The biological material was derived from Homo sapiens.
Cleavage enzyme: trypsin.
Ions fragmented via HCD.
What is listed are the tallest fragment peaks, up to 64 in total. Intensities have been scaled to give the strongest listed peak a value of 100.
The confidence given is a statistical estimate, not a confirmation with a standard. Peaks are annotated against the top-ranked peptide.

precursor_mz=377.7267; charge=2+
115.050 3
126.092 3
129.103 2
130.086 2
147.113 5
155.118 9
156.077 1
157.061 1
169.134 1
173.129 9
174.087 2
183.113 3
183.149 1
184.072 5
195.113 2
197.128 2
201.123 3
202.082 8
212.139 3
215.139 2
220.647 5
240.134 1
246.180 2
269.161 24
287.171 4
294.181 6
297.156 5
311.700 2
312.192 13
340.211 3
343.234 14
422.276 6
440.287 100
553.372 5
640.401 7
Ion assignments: 147.113: y1 | 246.180: y2 | 343.234: y3 | 440.287: y4 | 220.647: y4(2+) | 553.372: y5 | 640.401: y6 | 115.050: b2 | 202.082: b3 | 129.103: y1-18 | 130.086: y1-17 | 422.276: y4-18 | 311.700: y6-18(2+) | 312.192: y6-17(2+) | 340.211: y7-18(2+) | 184.072: b3-18 | 297.156: b4-18 | 174.087: a3 | 169.134: int(PV-28) | 173.129: int(SL-28) | 183.113: int(SL-18) | 195.113: int(PP) | 197.128: int(PV) | 201.123: int(SL) | 294.181: int(PPV)
Best candidate: GGSLPPVK 0.99
Calculated mass: 753.4385 Da
Error: +0.5 ppm
From protein: Metastasis-associated protein MTA1 (MTA1, Q13330)
Position in protein: 637-644
Protein's organism: Homo sapiens
Observed mass: 753.439 Da